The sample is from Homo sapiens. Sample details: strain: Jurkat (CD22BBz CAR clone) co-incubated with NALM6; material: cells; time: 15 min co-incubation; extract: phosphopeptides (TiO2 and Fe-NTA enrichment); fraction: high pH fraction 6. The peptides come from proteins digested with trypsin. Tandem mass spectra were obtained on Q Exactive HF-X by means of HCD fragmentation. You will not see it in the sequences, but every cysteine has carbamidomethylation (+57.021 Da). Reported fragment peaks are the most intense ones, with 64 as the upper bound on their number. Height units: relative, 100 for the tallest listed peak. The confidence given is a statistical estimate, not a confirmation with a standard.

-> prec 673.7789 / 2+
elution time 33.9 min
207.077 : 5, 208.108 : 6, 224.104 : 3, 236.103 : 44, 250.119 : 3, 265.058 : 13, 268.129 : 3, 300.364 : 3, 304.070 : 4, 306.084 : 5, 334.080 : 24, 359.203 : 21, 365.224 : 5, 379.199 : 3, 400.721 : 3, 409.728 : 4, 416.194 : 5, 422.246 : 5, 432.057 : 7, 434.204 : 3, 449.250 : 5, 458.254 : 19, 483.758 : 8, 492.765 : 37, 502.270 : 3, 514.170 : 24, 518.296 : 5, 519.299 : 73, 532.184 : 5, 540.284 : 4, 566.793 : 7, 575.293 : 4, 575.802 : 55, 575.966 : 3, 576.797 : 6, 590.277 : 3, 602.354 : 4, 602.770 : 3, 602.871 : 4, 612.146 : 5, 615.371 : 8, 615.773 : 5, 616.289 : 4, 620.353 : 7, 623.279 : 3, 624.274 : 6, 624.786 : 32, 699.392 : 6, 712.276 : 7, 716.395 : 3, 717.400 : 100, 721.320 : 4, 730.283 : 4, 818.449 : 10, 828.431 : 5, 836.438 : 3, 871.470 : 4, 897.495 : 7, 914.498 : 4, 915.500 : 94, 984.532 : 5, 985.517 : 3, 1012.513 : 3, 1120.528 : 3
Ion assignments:
m/z 265.058: b2
m/z 334.080: b3-98
m/z 359.203: y7(2+)
m/z 365.224: y3
m/z 400.721: y8-18(2+)
m/z 409.728: y8(2+)
m/z 422.246: y4
m/z 432.057: b3
m/z 449.250: y9-18(2+)
m/z 458.254: y9(2+)
m/z 492.765: y10-98(2+)
m/z 502.270: y5-17
m/z 519.299: y5
m/z 532.184: b5-98
m/z 590.277: y11(2+)
m/z 612.146: b5-18
m/z 620.353: y6
m/z 624.786: parent-98(2+)
m/z 699.392: y7-18
m/z 717.400: y7
m/z 730.283: b7-98
m/z 818.449: y8
m/z 897.495: y9-18
m/z 915.500: y9
Potential peptides: {"S(+79.97)PS(+79.97)PTPTPGPSR(+6.02)": "confident"}
Modifications: phosphorylation on S1, phosphorylation on S3 and a heavy SILAC label on R12
Molecular formula: C44[13C]6H83N15O24P2
Precursor mass error: +1.5 ppm
Backbone bonds with an ion: 9 of 11
Protein: Histone H3-like centromeric protein A (CENPA, P49450)
Taxon: Homo sapiens
Precursor neutral mass: 1345.543 Da